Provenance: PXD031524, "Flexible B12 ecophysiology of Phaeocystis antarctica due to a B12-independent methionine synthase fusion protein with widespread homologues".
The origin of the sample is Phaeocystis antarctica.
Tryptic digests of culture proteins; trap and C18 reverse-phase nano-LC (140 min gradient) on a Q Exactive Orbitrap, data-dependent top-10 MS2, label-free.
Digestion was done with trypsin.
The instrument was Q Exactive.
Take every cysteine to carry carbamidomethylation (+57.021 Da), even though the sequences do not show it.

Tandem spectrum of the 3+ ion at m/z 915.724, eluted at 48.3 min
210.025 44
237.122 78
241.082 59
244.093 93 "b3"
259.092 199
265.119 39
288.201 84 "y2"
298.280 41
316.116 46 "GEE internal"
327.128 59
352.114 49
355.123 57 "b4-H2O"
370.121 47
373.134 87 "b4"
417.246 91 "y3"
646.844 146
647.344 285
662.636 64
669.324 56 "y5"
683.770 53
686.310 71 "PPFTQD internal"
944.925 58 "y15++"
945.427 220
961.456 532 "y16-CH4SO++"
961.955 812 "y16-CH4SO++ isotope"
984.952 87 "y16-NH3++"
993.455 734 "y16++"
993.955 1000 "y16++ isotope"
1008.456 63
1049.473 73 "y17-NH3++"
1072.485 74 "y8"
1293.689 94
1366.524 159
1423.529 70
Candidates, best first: {"ADGEEEEPPFTQDEVQQM[+15.9949]HDEIR": 0.90}
Modifications: oxidation on M18
Chemical formula: C113H169N31O47S
Theoretical neutral mass: 2744.1508 Da
Intensity explained: 69%
Backbone bonds with an ion: 8 of 22
Source protein: Uncharacterized protein (PANT1444_LOCUS13380, A0A7S0EUP8)
Residues: 64-86
Observed mass: 2744.150 Da
Stretches of unproven order: A1-G3, P9-V15, Q16-M18, H19-D20, I22-R23